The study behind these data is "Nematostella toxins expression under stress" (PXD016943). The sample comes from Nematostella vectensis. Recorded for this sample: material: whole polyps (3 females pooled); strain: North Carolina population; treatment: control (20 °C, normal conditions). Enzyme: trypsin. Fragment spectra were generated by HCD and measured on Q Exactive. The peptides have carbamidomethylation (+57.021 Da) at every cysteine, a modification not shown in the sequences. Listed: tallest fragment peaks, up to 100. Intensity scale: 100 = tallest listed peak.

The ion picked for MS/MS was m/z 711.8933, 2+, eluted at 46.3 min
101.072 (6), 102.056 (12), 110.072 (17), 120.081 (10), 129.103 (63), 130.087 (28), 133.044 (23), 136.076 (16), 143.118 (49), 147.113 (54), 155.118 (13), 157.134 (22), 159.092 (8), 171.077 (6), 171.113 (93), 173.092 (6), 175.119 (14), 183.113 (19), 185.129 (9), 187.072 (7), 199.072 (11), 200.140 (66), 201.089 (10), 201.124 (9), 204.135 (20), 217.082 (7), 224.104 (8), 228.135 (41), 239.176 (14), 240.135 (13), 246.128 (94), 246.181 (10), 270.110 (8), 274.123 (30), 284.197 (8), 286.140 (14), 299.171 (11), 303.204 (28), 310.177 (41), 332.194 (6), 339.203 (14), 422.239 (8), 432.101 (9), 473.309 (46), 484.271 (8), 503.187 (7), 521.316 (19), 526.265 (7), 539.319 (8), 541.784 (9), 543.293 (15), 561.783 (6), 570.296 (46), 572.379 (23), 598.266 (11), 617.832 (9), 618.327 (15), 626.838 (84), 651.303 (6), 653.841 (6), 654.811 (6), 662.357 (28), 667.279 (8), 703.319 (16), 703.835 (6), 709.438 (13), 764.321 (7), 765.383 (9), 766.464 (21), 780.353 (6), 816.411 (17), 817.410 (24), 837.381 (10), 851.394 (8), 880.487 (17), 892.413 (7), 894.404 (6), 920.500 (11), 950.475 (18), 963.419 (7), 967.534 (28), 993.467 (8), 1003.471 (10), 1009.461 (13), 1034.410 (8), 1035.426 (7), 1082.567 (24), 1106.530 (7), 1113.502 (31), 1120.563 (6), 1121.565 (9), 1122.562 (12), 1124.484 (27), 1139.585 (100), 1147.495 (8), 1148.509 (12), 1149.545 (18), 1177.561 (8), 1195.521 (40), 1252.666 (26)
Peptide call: VAIGDSNGHVGLGVK
Match probability: 99%
Mods: none
Precursor error: +6.6 ppm
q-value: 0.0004
Taxon: Nematostella vectensis
Measured neutral mass: 1421.772 Da
Interpreted peaks:
147.113: y1 +K
246.181: y2 +V
303.204: y3 +G
473.309: y5 +GL
572.379: y6 +V
709.438: y7 +H
766.464: y8 +G
967.534: y10 +SN
484.271: y10++
1082.567: y11 +D
541.784: y11++
1139.585: y12 +G
570.296: y12++
1252.666: y13 +I
626.838: y13++
662.357: y14++ +A
171.113: b2 +VA
284.197: b3 +I
950.475: b10
129.103: y1-H2O
130.087: y1-NH3
1121.565: y12-H2O
1122.562: y12-NH3
561.783: y12-NH3++
617.832: y13-H2O++
618.327: y13-NH3++
653.841: y14-NH3++
143.118: a2
157.134: internal-AI-CO
185.129: internal-AI
228.135: internal-GLG
286.140: internal-IGD
110.072: imm(H)